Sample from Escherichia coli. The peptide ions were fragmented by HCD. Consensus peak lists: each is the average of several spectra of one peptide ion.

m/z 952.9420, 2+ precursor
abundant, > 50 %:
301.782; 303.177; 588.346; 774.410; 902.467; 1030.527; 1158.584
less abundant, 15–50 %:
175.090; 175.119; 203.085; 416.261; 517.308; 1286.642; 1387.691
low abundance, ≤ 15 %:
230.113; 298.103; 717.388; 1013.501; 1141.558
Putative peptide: AMEGETQQQQGEATIQR (99%)
Formula: C75H125N25O31S
Matched intensity: 87%
Cleavages seen: 13 of 16
Taxon: Escherichia coli
Peak labels:
| m/z | ion |
|---|---|
| 175.119 | y1 |
| 303.177 | y2 |
| 416.261 | y3 |
| 517.308 | y4 |
| 588.346 | y5 |
| 717.388 | y6 |
| 774.410 | y7 |
| 902.467 | y8 |
| 1030.527 | y9 |
| 1158.584 | y10 |
| 1286.642 | y11 |
| 1387.691 | y12 |
| 203.085 | b2 |
| 1013.501 | y9-NH3 |
| 1141.558 | y10-NH3 |
| 175.090 | a2 |
| 230.113 | TQ internal |